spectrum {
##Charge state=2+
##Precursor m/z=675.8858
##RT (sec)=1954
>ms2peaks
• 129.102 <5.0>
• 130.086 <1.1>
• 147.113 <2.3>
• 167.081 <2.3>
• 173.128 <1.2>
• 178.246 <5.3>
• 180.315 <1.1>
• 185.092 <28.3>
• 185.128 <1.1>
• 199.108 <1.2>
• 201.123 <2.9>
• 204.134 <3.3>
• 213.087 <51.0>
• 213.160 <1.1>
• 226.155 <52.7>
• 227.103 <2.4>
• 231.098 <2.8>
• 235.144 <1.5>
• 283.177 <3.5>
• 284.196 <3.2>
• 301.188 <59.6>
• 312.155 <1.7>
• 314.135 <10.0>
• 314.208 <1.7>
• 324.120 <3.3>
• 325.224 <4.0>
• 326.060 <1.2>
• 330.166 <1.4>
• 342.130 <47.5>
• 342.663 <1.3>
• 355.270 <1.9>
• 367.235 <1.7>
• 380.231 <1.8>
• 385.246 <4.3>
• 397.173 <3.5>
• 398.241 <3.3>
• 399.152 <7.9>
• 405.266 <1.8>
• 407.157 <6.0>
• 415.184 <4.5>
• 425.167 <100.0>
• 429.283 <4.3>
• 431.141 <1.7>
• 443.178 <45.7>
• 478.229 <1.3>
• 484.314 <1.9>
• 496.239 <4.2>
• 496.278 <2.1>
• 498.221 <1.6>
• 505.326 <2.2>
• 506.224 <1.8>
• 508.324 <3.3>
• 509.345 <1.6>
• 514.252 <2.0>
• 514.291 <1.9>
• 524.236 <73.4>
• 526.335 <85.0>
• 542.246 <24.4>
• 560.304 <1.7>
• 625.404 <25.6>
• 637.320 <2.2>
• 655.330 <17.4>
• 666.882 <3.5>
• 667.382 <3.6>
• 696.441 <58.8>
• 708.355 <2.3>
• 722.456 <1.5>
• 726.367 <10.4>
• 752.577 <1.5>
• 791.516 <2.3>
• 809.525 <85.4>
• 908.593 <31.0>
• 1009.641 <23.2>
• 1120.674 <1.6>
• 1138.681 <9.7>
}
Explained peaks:
* 129.102 = y1-H2O
* 130.086 = y1-NH3
* 147.113 = y1
* 173.128 = internal TV-CO
* 185.092 = a2
* 185.128 = internal IA
* 201.123 = internal TV
* 204.134 = y2
* 213.087 = b2
* 213.160 = internal VI
* 226.155 = internal PK
* 231.098 = internal ET
* 283.177 = y3-H2O
* 284.196 = internal VIA
* 301.188 = y3
* 312.155 = internal ETV-H2O
* 314.135 = a3
* 314.208 = internal TVI
* 324.120 = b3-H2O
* 325.224 = internal VPK
* 330.166 = internal ETV
* 342.130 = b3
* 380.231 = internal PKPG
* 385.246 = internal TVIA
* 405.266 = y8^2
* 415.184 = a4
* 425.167 = b4-H2O
* 429.283 = y4
* 443.178 = b4
* 505.326 = y10^2
* 514.252 = a5
* 524.236 = b5-H2O
* 526.335 = y5
* 542.246 = b5
* 625.404 = y6
* 637.320 = b6-H2O
* 655.330 = b6
* 666.882 = parent-H2O^2
* 667.382 = parent-H2O^2 isotope
* 696.441 = y7
* 708.355 = b7-H2O
* 726.367 = b7
* 809.525 = y8
* 908.593 = y9
* 1009.641 = y10
* 1120.674 = y11-H2O
* 1138.681 = y11
Call: (+26.02)-DAETVIAVPKPGK
Chance of being right: 85%
Modifications: an acetaldehyde adduct on the N-terminus
Calculated monoisotopic mass: 1349.7555 Da
Precursor mass error: +1.2 ppm
Matched intensity: 93%
Bond coverage: 11 of 12
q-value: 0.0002
Measured neutral mass: 1349.757 Da
Order taken from the database: D1-A2

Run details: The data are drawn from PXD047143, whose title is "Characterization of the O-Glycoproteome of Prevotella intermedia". The material is from Prevotella intermedia ATCC 25611 = DSM 20706. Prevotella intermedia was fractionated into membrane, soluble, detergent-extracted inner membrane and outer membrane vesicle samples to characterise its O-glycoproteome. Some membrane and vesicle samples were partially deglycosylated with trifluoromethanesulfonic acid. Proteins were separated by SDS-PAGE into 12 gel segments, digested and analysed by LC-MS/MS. Conditions of this sample: strain: ATCC 25611. Proteins were subjected to digestion with trypsin. The instrument was Orbitrap Fusion Lumos.